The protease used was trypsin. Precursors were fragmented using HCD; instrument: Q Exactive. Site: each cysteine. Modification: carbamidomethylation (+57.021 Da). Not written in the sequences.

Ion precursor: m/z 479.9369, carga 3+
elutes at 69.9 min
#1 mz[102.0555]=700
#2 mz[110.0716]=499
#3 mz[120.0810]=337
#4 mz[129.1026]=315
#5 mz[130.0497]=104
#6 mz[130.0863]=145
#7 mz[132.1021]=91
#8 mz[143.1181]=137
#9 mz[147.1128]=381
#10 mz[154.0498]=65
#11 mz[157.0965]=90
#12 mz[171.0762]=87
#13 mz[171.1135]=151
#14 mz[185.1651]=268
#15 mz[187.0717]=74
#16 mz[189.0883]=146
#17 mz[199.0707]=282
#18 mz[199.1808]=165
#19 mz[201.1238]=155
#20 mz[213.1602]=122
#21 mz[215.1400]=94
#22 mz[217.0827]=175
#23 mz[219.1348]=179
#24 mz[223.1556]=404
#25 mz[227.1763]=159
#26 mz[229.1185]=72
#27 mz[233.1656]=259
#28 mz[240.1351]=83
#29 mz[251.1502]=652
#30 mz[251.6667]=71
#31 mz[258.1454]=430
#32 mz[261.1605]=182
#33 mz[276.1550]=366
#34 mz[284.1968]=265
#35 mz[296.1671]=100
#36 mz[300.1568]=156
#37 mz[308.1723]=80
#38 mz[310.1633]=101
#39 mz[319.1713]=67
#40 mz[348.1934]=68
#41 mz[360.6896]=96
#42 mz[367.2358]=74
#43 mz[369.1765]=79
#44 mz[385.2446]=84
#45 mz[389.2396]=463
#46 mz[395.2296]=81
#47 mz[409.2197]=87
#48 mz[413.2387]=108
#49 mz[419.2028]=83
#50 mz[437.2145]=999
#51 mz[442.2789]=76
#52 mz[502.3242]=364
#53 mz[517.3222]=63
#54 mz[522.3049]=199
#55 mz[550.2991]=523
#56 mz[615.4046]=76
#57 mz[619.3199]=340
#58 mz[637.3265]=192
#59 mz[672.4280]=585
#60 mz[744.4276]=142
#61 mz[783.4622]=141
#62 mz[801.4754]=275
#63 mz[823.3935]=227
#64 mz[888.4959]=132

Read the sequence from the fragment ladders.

Precursor m/z 479.9369 at 3+ works out to 1436.789 Da neutral mass.

For the y series, read from the C-terminus and start from water plus a proton (19.018):
y1 147.1128: +128.0950 = K
y2 276.1550: +129.0422 = E
y3 389.2396: +113.0846 = L/I
y4 502.3242: +113.0846 = L/I
y5 615.4046: +113.0804 = L/I
y6 672.4280: +57.0234 = G
y7 801.4754: +129.0474 = E
y8 888.4959: +87.0205 = S
Remainder from the last y ion to MH+: 549.30 = a gap, not read here

b series (read from the N-terminus; start 1.007, a proton):
b2 251.1502: +250.1429 = possibly H + L/I
b3 308.1723: +57.0221 = G
b4 437.2145: +129.0422 = E
b5 550.2991: +113.0846 = L/I
b6 637.3265: +87.0274 = S
b? 823.3935: +186.0670 = possibly W, or A + D, or E + G

That gives [250.1429 Da]GELSEGLLLEK; these steps do not settle the rest. Any L could be I.

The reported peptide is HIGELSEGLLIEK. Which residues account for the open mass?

HI weighs 250.143, for the gap of 250.1429.
Calculated mass 1436.787 Da; observed 1436.789 Da.

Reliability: very strong
Peak labels:
imm E 102.0555
imm H 110.0716
y_1-18 129.1026
y_1-17 130.0863
int IG-28 143.1181
y_1 147.1128
int IG 171.1135
int GE 187.0717
int SE-28 189.0883
int SE-18 199.0707
int LL-28 199.1808
int LS 201.1238
int SE 217.0827
a_2 223.1556
int LL 227.1763
b_2 251.1502
y_4(2+) 251.6667
y_2-18 258.1454
y_2 276.1550
int GLL 284.1968
int IGE 300.1568
b_3 308.1723
b_6-18(2+) 310.1633
b_6(2+) 319.1713
y_3 389.2396
a_4 409.2197
int IGEL 413.2387
b_4-18 419.2028
b_4 437.2145
y_4 502.3242
a_5 522.3049
b_5 550.2991
y_5 615.4046
b_6-18 619.3199
b_6 637.3265
y_6 672.4280
y_7-18 783.4622
y_7 801.4754
b_8 823.3935
y_8 888.4959